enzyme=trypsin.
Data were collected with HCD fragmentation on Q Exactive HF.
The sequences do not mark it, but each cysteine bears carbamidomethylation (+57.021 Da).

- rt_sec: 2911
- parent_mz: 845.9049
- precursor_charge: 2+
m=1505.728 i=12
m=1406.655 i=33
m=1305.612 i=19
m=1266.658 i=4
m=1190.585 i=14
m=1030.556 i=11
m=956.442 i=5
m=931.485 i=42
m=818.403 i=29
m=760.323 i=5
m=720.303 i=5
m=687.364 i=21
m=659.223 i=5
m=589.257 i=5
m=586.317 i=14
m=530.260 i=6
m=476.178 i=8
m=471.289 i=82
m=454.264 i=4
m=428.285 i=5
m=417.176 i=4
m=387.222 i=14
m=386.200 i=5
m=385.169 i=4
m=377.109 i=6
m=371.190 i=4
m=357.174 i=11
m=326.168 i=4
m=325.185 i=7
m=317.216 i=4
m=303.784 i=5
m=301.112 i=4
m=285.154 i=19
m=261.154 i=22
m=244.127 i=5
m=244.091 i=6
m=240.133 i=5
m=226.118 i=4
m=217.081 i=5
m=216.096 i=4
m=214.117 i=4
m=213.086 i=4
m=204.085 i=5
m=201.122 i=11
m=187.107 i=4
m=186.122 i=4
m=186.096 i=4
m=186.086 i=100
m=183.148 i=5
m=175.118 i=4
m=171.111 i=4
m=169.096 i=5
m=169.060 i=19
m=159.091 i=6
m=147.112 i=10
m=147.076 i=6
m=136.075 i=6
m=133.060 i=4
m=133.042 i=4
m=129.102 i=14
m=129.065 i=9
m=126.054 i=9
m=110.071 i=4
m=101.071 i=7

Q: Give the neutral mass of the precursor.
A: Applying (m/z − 1.00728) × 2 yields 1689.795 Da.

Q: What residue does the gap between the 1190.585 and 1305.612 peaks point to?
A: The gap comes to 115.027. The residue that fits is aspartate (D), residue mass 115.027.

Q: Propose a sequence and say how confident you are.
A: GQVTDCVLMTDPINK, 99%

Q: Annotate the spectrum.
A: 147.112 = y1 +K; 261.154 = y2 +N; 471.289 = y4 +PI; 586.317 = y5 +D; 687.364 = y6 +T; 818.403 = y7 +M; 931.485 = y8 +L; 1030.556 = y9 +V; 1190.585 = y10 +C; 1305.612 = y11 +D; 1406.655 = y12 +T; 1505.728 = y13 +V; 186.086 = b2 +GQ; 285.154 = b3 +V; 386.200 = b4 +T; 760.323 = b7 +DCV; 129.102 = y1-H2O; 244.127 = y2-NH3; 454.264 = y4-NH3; 169.060 = b2-NH3; 201.122 = int. VT; 213.086 = int. DP; 217.081 = int. TD; 325.185 = int. PIN; 326.168 = int. DPI; 377.109 = int. TDC; 476.178 = int. VTDC; 101.071 = imm(Q); 133.042 = imm(C(cam))

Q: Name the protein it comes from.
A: Heterogeneous nuclear ribonucleoproteins A2/B1-like (LOC116286583, A0A6P8H0W0, Actinia tenebrosa), residues 37 to 51.

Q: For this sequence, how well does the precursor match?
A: Against the calculated m/z of 845.9106, the error is -6.7 ppm.